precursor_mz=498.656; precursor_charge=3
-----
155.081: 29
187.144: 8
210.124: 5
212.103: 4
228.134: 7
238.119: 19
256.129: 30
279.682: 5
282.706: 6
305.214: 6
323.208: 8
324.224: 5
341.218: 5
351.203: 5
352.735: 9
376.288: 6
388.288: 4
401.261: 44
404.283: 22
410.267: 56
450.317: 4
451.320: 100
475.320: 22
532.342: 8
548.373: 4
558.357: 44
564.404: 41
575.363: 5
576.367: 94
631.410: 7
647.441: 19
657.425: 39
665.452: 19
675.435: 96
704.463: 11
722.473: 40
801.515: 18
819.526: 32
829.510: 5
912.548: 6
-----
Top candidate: (tmtpro)-VATVPGTLK(tmtpro), probability 0.99
Chemical formula: C56[13C]14H122N12[15N]4O18
Monoisotopic mass: 1492.9474 Da
Cleavages seen: 8 of 8
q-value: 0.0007
Source protein: Large ribosomal subunit protein uL30 (Rpl7, P14148)
Position in protein: 11-19
Taxon: Mus musculus
Neutral mass: 1492.946 Da
Order not fixed by the main ion series: none
Peak labels: int. PG = 155.081 | int. PGT-H2O = 238.119 | int. PGT = 256.129 | y2(2+) = 282.706 | tag ion = 305.214 | y3-H2O(2+) = 324.224 | y4-H2O(2+) = 352.735 | a1 = 376.288 | y5-H2O(2+) = 401.261 | b1 = 404.283 | y5(2+) = 410.267 | y1 = 451.320 | b2 = 475.320 | a3 = 548.373 | b3-H2O = 558.357 | y2 = 564.404 | b3 = 576.367 | y3-H2O = 647.441 | b4-H2O = 657.425 | y3 = 665.452 | b4 = 675.435 | y4-H2O = 704.463 | y4 = 722.473 | y5-H2O = 801.515 | y5 = 819.526 | b6 = 829.510 | b7-H2O = 912.548

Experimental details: Sampled organism(s): Mus musculus. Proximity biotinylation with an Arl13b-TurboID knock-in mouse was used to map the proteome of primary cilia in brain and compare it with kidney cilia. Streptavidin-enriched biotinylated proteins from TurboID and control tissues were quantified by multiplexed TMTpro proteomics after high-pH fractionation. Digestion: trypsin. Precursors were fragmented using HCD.